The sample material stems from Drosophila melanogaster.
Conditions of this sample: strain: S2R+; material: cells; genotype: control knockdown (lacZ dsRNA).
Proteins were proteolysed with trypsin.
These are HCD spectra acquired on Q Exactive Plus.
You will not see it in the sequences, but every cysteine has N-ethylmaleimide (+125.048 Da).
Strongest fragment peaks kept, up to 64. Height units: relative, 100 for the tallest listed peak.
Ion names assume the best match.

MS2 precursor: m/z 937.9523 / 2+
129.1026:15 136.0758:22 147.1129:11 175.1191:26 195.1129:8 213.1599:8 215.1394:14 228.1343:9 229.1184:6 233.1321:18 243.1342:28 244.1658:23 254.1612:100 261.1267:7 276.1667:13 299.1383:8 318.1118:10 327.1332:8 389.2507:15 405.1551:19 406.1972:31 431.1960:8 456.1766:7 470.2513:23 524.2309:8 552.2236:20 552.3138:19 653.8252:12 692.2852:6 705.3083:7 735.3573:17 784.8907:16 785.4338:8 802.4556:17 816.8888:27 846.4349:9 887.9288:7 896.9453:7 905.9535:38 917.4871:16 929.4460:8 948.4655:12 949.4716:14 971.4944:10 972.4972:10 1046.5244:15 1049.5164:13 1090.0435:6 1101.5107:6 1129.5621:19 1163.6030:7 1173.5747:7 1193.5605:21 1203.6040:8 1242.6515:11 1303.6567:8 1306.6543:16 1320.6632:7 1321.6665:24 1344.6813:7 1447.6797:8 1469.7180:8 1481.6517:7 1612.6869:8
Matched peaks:
- 136.08: imm Y
- 175.12: y1
- 215.14: a2
- 243.13: b2
- 276.17: y2
- 389.25: y3
- 406.20: b3
- 456.18: EYY internal
- 552.31: y4
- 653.83: y10++
- 735.36: y11++
- 784.89: y12-CH4SO++
- 785.43: y6-NH3
- 802.46: y6
- 816.89: y12++
- 905.95: precursor-CH4SO++
- 917.49: y7
- 929.45: precursor-NH3++
- 1046.52: y8
- 1129.56: y9-CH4SO
- 1193.56: y9
- 1242.65: y10-CH4SO
- 1306.65: y10
- 1469.72: y11
Possible peptides:
1. IEYYLM[Oxidation]EDHLYLTR (0.99)
PTMs: oxidation on M6
Molecular formula: C86H127N19O26S
Calculated monoisotopic mass: 1873.8920 Da
Explained intensity: 46%
Protein match: SD10334p (unc-45, Q960B1)
Location: 765-778
Measured neutral mass: 1873.890 Da
Order not shown by the fragments: I1-E2, H9-L10